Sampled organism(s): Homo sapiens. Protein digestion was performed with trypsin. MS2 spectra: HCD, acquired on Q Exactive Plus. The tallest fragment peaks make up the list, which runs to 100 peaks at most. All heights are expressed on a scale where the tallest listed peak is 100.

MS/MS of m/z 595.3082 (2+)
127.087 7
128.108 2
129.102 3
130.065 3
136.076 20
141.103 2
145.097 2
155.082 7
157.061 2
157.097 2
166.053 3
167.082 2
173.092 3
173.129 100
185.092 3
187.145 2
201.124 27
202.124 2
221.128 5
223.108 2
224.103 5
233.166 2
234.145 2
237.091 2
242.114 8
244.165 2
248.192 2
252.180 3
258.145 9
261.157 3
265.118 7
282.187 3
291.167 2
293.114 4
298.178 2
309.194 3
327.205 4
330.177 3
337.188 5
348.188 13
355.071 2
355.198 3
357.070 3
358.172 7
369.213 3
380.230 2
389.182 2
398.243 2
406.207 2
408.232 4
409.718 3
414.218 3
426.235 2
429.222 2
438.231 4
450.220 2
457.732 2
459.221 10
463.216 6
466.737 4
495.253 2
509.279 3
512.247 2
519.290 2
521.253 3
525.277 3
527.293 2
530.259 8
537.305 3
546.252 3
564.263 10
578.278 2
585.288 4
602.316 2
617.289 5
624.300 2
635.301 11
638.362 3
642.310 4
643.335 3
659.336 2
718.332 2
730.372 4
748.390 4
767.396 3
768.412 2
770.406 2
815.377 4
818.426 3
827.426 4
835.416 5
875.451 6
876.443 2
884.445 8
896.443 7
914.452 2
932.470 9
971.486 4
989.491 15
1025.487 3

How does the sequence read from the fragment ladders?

The precursor is at m/z 595.3082, its charge is 2+, and its neutral mass is 1188.602 Da.

y ladder from the C-terminus, baseline water + proton = 19.018:
y(n) 348.188: +329.170 = a gap (residues unknown)
y(n) 463.216: +115.028 = D
y(n) 564.263: +101.047 = T
y(n) 635.301: +71.038 = A
y(n) 748.390: +113.089 = L/I
y(n) 835.416: +87.026 = S
y(n) 932.470: +97.054 = P
y(n) 989.491: +57.021 = G
Interval from the last y ion to the full peptide (MH+): 200.12 = a gap, perhaps L/I + S, or T + V

Stepping through the b ions from the N-terminus, beginning from a proton (1.007):
b2 201.124: +200.117 = a gap, perhaps L/I + S, or T + V
b3 258.145: +57.021 = G
b4 355.198: +97.053 = P

What the steps support is [200.117]GPSLATD[329.170]; they leave the rest open. L stands for leucine or isoleucine, which have the same mass.

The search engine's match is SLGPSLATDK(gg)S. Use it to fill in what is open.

200.117 = SL (calculated 200.116)
329.170 = K(gg)S (calculated 329.170)
Total: 1188.599 Da calculated, 1188.602 Da from the precursor.

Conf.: near certain
Assignments:
127.087 → internal GP-CO
145.097 → internal AT-CO
155.082 → internal GP
157.097 → internal PS-CO
167.082 → internal PS-H2O
173.092 → internal AT
173.129 → a2
185.092 → internal PS
201.124 → b2
224.103 → internal GPS-H2O
242.114 → internal GPS
258.145 → b3
298.178 → internal PSL
327.205 → a4
330.177 → y2-H2O
337.188 → b4-H2O
348.188 → y2
355.198 → b4
358.172 → internal DK(gg)
369.213 → internal PSLA
457.732 → y8-H2O++
459.221 → internal TDK(gg)
463.216 → y3
466.737 → y8++
495.253 → y9++
530.259 → internal ATDK(gg)
537.305 → b6-H2O
546.252 → y4-H2O
564.263 → y4
585.288 → internal PSLATD
617.289 → y5-H2O
635.301 → y5
730.372 → y6-H2O
748.390 → y6
835.416 → y7
914.452 → y8-H2O
932.470 → y8
971.486 → y9-H2O
989.491 → y9